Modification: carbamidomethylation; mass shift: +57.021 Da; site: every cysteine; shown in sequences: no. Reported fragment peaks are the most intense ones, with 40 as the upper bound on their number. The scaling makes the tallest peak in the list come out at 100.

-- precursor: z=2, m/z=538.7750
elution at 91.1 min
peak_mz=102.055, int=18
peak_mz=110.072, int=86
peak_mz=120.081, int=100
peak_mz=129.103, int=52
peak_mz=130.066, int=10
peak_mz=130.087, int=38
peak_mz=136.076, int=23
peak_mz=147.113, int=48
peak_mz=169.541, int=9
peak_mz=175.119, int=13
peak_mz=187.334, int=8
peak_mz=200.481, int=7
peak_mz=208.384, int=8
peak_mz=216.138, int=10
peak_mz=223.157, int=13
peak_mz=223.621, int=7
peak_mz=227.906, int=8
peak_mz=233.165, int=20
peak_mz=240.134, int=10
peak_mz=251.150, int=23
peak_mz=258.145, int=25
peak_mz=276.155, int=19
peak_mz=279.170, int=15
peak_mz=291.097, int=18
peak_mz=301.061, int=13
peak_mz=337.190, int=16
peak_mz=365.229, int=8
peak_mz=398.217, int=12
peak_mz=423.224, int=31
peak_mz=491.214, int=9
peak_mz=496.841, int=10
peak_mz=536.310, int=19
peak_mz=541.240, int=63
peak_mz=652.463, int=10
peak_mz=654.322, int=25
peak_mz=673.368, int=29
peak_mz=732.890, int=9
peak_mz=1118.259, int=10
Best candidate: [+27.9949]-DFLHLFEK
Certainty: 85%
Other contenders: another sequence or form, probability 15%
Calculated mass: 1075.5338 Da; Explained intensity: 75%; Cleavages seen: 6 of 7; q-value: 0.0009; Measured neutral mass: 1075.535 Da; Order not shown by the fragments: D1-F2
Peak annotations:
peak_mz=102.055, int=18, ann=immonium E
peak_mz=110.072, int=86, ann=immonium H
peak_mz=120.081, int=100, ann=immonium F
peak_mz=129.103, int=52, ann=y1-H2O
peak_mz=130.066, int=10, ann=unknown
peak_mz=130.087, int=38, ann=y1-NH3
peak_mz=136.076, int=23, ann=unknown
peak_mz=147.113, int=48, ann=y1
peak_mz=169.541, int=9, ann=unknown
peak_mz=175.119, int=13, ann=unknown
peak_mz=187.334, int=8, ann=unknown
peak_mz=200.481, int=7, ann=unknown
peak_mz=208.384, int=8, ann=unknown
peak_mz=216.138, int=10, ann=unknown
peak_mz=223.157, int=13, ann=internal LH-CO
peak_mz=223.621, int=7, ann=unknown
peak_mz=227.906, int=8, ann=unknown
peak_mz=233.165, int=20, ann=unknown
peak_mz=240.134, int=10, ann=unknown
peak_mz=251.150, int=23, ann=internal LH
peak_mz=258.145, int=25, ann=y2-H2O
peak_mz=276.155, int=19, ann=y2
peak_mz=279.170, int=15, ann=unknown
peak_mz=291.097, int=18, ann=b2
peak_mz=301.061, int=13, ann=unknown
peak_mz=337.190, int=16, ann=y5²⁺
peak_mz=365.229, int=8, ann=unknown
peak_mz=398.217, int=12, ann=internal FLH
peak_mz=423.224, int=31, ann=y3
peak_mz=491.214, int=9, ann=unknown
peak_mz=496.841, int=10, ann=unknown
peak_mz=536.310, int=19, ann=y4
peak_mz=541.240, int=63, ann=b4
peak_mz=652.463, int=10, ann=unknown
peak_mz=654.322, int=25, ann=b5
peak_mz=673.368, int=29, ann=y5
peak_mz=732.890, int=9, ann=unknown
peak_mz=1118.259, int=10, ann=unknown

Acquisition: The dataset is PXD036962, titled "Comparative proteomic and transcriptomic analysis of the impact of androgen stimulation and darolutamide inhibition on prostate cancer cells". Taxon: Homo sapiens. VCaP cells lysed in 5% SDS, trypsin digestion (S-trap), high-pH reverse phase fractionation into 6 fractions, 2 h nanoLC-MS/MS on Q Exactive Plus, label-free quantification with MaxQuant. Sample details: strain: VCaP; material: prostate cancer cell line. For digestion, trypsin was used. Fragmentation was carried out by HCD, with Q Exactive Plus as the instrument.